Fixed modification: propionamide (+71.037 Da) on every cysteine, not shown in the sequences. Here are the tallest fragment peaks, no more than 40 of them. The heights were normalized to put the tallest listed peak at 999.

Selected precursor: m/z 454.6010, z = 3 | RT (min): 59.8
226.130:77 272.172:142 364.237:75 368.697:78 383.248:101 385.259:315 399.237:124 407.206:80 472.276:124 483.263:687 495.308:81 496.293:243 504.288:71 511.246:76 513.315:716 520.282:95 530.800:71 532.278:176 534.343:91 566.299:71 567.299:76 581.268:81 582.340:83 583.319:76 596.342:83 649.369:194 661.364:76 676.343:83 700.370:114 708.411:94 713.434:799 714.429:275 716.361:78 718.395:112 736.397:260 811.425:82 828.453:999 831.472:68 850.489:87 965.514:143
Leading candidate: GLLLHDSIQIPR (99%)
Elemental formula: C61H104N18O17
Theoretical neutral mass: 1360.7827 Da
Mass error: -1.1 ppm
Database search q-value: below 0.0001
Source protein: Dystrophin (DMD, P11532)
Protein positions: 3235-3246
Organism: Homo sapiens
Observed mass: 1360.781 Da
Order taken from the database: G1-L2, P11-R12
Explained peaks:
272.172	y2 +PR
385.259	y3 +I
513.315	y4 +Q
713.434	y6 +SI
828.453	y7 +D
965.514	y8 +H
483.263	y8++
596.342	y10++ +LL
534.343	b5
649.369	b6 +D
736.397	b7 +S
368.697	b7++
495.308	y4-H2O
496.293	y4-NH3
811.425	y7-NH3
530.800	y9-H2O++
718.395	b7-H2O
831.472	b8-H2O
364.237	int(LLH)

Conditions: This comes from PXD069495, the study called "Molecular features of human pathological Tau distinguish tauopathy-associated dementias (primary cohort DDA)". This sample is of Homo sapiens origin. Experimental condition: material: cerebral cortex; clinical group: chronic traumatic encephalopathy; extract: sarkosyl-insoluble fraction. enzyme=trypsin. The data come from timsTOF Pro.